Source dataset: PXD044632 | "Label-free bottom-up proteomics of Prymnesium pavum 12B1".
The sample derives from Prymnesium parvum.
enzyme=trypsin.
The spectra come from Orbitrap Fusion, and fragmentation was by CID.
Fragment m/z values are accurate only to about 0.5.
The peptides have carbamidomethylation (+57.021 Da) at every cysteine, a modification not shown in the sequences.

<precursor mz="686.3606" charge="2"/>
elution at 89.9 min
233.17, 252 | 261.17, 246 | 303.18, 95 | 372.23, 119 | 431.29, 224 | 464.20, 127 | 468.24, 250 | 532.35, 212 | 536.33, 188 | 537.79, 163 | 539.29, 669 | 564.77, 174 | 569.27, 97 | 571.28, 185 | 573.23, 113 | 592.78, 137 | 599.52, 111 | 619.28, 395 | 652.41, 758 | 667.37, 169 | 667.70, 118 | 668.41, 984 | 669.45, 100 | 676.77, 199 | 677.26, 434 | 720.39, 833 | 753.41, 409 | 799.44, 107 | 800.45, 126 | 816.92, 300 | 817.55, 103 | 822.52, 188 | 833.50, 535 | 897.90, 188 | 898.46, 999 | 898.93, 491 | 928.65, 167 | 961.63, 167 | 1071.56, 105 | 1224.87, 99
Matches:
- [Gln->pyro-Glu]-QSVLGAITSTQQR | 99%
Elemental formula: C57H98N18O21
Error: -6.4 ppm
Intensity explained: 47%
Backbone bonds with an ion: 9 of 12
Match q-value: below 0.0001
Source protein: eRF1/Pelota-like N-terminal domain-containing protein (AB1Y20_017421, A0AB34JM44)
Protein positions: 71-83
Peak annotations:
y2: 303.18
y3: 431.29
b5: 468.24
y4: 532.35
y10^2: 537.79
b6: 539.29
y5: 619.28
b7: 652.41
precursor-H2O^2: 677.26
y6: 720.39
b8: 753.41
b9-H2O: 822.52
y7: 833.50
y9: 961.63